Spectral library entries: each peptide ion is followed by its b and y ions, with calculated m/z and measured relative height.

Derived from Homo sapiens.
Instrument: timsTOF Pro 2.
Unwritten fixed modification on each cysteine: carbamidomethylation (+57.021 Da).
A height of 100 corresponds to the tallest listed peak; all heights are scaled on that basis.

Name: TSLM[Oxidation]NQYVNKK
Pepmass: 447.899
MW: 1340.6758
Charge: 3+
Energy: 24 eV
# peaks
893.484   26 (y_7);
651.382   31 (y_5);
620.821   100 (y_10(2+));
577.305   81 (y_9(2+));
520.763   65 (y_8(2+));
488.319   58 (y_4);
389.251   68 (y_3)
$$$$

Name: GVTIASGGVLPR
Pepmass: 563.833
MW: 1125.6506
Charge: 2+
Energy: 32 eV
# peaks
970.568   11 (y_10);
952.546   3 (b_11);
869.520   25 (y_9);
855.493   2 (b_10);
756.436   100 (y_8);
742.409   2 (b_9);
685.399   68 (y_7);
643.341   3 (b_8);
598.367   32 (y_6);
586.320   2 (b_7);
541.346   11 (y_5);
529.298   3 (b_6);
484.324   4 (y_4);
442.266   5 (b_5);
385.256   3 (y_3);
371.229   5 (b_4);
272.172   3 (y_2);
258.145   8 (b_3)
$$$$

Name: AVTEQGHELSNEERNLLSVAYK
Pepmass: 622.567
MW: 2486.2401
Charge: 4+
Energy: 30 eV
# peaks
1522.786   27 (y_13);
1321.711   14 (y_11);
1044.029   31 (y_18(2+));
1004.490   36 (b_18(2+));
980.000   48 (y_17(2+));
960.974   43 (b_17(2+));
951.489   81 (y_16(2+));
907.525   7 (y_8);
882.960   36 (y_15(2+));
852.385   22 (b_8);
818.439   42 (y_14(2+));
761.897   96 (y_13(2+));
723.342   22 (b_7);
718.381   34 (y_12(2+));
680.398   46 (y_6);
661.359   7 (y_11(2+));
596.838   100 (y_10(2+));
586.283   31 (b_6);
567.314   45 (y_5);
532.317   28 (y_9(2+));
529.262   16 (b_5);
483.238   48 (b_9(2+));
480.282   29 (y_4);
454.266   32 (y_8(2+));
401.203   34 (b_4);
381.213   6 (y_3);
310.176   58 (y_2);
272.160   22 (b_3)
$$$$

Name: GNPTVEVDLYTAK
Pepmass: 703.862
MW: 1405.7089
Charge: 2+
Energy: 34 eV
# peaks
1235.652   17 (y_11);
1189.573   2 (b_11);
1138.599   11 (y_10);
1088.526   1 (b_10);
1037.551   38 (y_9);
938.483   100 (y_8);
925.463   4 (b_9);
812.378   1 (b_8);
809.440   39 (y_7);
710.372   29 (y_6);
697.352   5 (b_7);
598.283   12 (b_6);
595.345   11 (y_5);
482.261   14 (y_4);
469.241   12 (b_5);
370.172   15 (b_4);
319.198   9 (y_3);
269.124   6 (b_3);
218.150   5 (y_2)
$$$$

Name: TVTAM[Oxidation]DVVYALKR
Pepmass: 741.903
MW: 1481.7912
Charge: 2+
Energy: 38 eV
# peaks
1308.687   9 (b_12);
1282.682   15 (y_11);
1181.635   21 (y_10);
1180.592   8 (b_11);
1110.598   39 (y_9);
1067.508   4 (b_10);
996.471   4 (b_9);
963.562   25 (y_8);
848.535   23 (y_7);
833.407   9 (b_8);
749.467   100 (y_6);
734.339   20 (b_7);
650.398   94 (y_5);
635.271   2 (b_6);
520.244   19 (b_5);
487.335   32 (y_4);
416.298   27 (y_3);
373.208   26 (b_4);
303.214   11 (y_2);
302.171   20 (b_3);
201.123   13 (b_2)
$$$$

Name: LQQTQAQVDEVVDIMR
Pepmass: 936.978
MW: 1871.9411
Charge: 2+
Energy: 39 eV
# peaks
1631.806   18 (y_14);
1567.796   6 (b_14);
1503.747   24 (y_13);
1454.712   9 (b_13);
1402.699   9 (y_12);
1339.685   11 (b_12);
1274.641   24 (y_11);
1240.617   16 (b_11);
1203.604   21 (y_10);
1141.548   14 (b_10);
1075.545   45 (y_9);
1012.506   24 (b_9);
976.477   100 (y_8);
897.479   42 (b_8);
861.450   24 (y_7);
798.410   39 (b_7);
732.407   30 (y_6);
670.352   44 (b_6);
633.339   80 (y_5);
599.315   85 (b_5);
534.270   37 (y_4);
471.256   56 (b_4);
419.243   35 (y_3);
370.208   37 (b_3);
306.159   22 (y_2);
242.150   12 (b_2)
$$$$

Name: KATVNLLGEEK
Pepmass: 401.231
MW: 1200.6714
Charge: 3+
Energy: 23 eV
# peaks
802.430   7 (y_7);
740.466   10 (b_7);
688.388   24 (y_6);
627.382   49 (b_6);
575.304   52 (y_5);
514.298   27 (b_5);
462.219   100 (y_4);
405.198   15 (y_3);
400.255   22 (b_4);
301.187   20 (b_3);
276.155   15 (y_2)
$$$$

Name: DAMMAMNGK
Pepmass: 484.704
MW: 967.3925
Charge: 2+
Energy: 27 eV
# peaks
853.373   11 (y_8);
782.336   89 (y_7);
651.295   100 (y_6);
651.230   3 (b_6);
520.255   99 (y_5);
520.189   10 (b_5);
449.218   24 (y_4);
449.152   18 (b_4);
318.177   20 (y_3);
318.112   13 (b_3);
204.134   11 (y_2)
$$$$

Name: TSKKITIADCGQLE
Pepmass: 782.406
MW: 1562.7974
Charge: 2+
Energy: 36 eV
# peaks
1303.667   16 (b_12);
1175.609   9 (b_11);
1118.587   31 (b_10);
1006.451   55 (y_9);
958.557   21 (b_9);
905.403   62 (y_8);
843.530   51 (b_8);
792.319   24 (y_7);
772.493   20 (b_7);
721.282   26 (y_6);
659.409   58 (b_6);
606.255   31 (y_5);
558.361   38 (b_5);
446.225   75 (y_4);
445.277   100 (b_4)
$$$$

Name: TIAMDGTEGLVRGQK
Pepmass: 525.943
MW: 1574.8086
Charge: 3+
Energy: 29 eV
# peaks
1290.647   1 (y_12);
1159.607   5 (y_11);
1088.529   6 (b_11);
1044.580   13 (y_10);
987.558   3 (y_9);
886.510   8 (y_8);
757.468   27 (y_7);
737.888   13 (y_14(2+));
700.446   5 (y_6);
681.346   100 (y_13(2+));
645.827   26 (y_12(2+));
589.265   10 (b_6);
587.362   11 (y_5);
580.307   16 (y_11(2+));
532.244   5 (b_5);
522.793   24 (y_10(2+));
494.283   12 (y_9(2+));
488.294   11 (y_4);
379.238   7 (y_7(2+));
332.193   9 (y_3);
286.176   10 (b_3);
215.139   8 (b_2)
$$$$

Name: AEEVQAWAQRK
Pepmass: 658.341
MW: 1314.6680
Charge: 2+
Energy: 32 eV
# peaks
1169.570   14 (b_10);
1115.596   16 (y_9);
986.553   53 (y_8);
887.485   100 (y_7);
759.426   43 (y_6);
688.389   46 (y_5);
628.294   29 (b_6);
557.257   14 (b_5);
429.198   32 (b_4);
330.130   69 (b_3);
201.087   35 (b_2)
$$$$

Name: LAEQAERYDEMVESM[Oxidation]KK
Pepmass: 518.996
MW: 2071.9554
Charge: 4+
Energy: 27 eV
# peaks
1205.543   29 (b_10);
1076.501   7 (b_9);
997.469   23 (y_8);
980.443   41 (y_16(2+));
944.924   91 (y_15(2+));
880.403   64 (y_14(2+));
868.427   49 (y_7);
816.374   46 (y_13(2+));
780.855   50 (y_12(2+));
737.386   84 (y_6);
716.334   40 (y_11(2+));
668.796   47 (b_11(2+));
638.318   100 (y_5);
638.283   31 (y_10(2+));
603.275   31 (b_10(2+));
513.267   32 (b_5);
509.275   99 (y_4);
499.238   70 (y_8(2+));
442.230   54 (b_4);
422.243   18 (y_3);
275.208   74 (y_2)
$$$$

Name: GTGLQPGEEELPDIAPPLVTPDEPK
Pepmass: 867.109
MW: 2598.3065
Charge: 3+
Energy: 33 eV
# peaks
1507.728   7 (b_15);
1488.794   6 (y_14);
1436.690   15 (b_14);
1323.606   11 (b_13);
1163.631   10 (y_11);
1136.073   5 (y_21(2+));
1111.527   11 (b_11);
1092.594   44 (y_10);
1072.044   20 (y_20(2+));
998.443   14 (b_10);
995.541   22 (y_9);
898.488   6 (y_8);
869.400   15 (b_9);
865.964   16 (y_16(2+));
785.404   10 (y_7);
744.901   24 (y_14(2+));
740.357   9 (b_8);
686.336   10 (y_6);
638.861   23 (y_12(2+));
611.315   13 (b_7);
585.288   16 (y_5);
582.319   20 (y_11(2+));
546.800   100 (y_10(2+));
488.235   14 (y_4);
457.241   18 (b_5);
329.182   14 (b_4)
$$$$